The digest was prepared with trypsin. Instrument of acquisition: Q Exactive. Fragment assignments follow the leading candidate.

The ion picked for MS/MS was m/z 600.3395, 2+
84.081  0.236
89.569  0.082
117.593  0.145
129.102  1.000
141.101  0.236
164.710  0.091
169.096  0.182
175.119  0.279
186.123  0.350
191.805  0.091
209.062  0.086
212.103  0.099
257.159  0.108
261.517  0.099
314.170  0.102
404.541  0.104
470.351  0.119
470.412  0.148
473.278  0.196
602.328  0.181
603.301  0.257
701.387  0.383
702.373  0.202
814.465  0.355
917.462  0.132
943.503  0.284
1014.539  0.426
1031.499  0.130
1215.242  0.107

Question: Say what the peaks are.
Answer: {"y1": 175.119, "y4": 473.278, "y5": 602.328, "y6": 701.387, "y7": 814.465, "y8": 943.503, "y9": 1014.539, "b2": 186.123, "b3": 257.159, "b2-NH3": 169.096, "AEL internal": 314.170, "immonium K-NH3": 84.081}

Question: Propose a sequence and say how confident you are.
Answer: GKAELVEANLR
Probability correct: 99%
Looks chimeric with: APNNTVGELER, 2+, precursor 600.30. Ions: y5 603.301, y6 702.373, y8 917.462, y9 1031.499